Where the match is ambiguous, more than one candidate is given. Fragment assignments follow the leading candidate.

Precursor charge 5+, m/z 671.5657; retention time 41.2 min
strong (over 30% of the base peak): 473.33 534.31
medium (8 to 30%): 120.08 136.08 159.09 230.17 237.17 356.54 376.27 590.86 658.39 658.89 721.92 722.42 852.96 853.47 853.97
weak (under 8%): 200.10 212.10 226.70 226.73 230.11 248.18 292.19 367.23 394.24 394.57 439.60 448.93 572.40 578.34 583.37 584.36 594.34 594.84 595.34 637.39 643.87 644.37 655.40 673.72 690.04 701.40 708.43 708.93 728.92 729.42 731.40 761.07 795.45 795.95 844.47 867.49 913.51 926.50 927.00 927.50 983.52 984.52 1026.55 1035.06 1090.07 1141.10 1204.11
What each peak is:
y1 +K(tmt): 376.27
y2 +P: 473.33
y2^2: 237.17
y9^2: 644.37
b1 +(tmt)-H: 367.23
b3 +ID: 595.34
b5^2 +K(tmt)D: 534.31
b5^3: 356.54
b6^2 +L: 590.86
b6^3: 394.24
b8^2 +YV: 721.92
b9^2 +F: 795.45
b10^2 +D: 852.96
b11^2 +F: 926.50
b12^2 +N: 983.52
y3-18: 583.37
y3-17: 584.36
y4-17: 655.40
int. AQ: 200.10
int. TQ-18: 212.10
int. TQ: 230.11
int. IDK(tmt)D: 701.40
imm F: 120.08
imm Y: 136.08
imm W: 159.09
whole tag: 230.17
b8^2 iso1: 722.42
b11^2 iso1: 927.00
b11^2 iso2: 927.50
ID: (tmt)-HIDK(tmt)DLYVFDFNTQTWSIAQPK(tmt)
Estimated confidence: very strong
Modified residues: a TMT 6/10/11-plex tag on the N-terminus, a TMT 6/10/11-plex tag on K4 and a TMT 6/10/11-plex tag on K22; Intensity explained: 65%; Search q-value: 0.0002; Neutral mass: 3352.792 Da

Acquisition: Species: Arabidopsis thaliana. Recorded for this sample: material: whole seedlings. The digestion used trypsin. Run on Q Exactive, fragmented with HCD.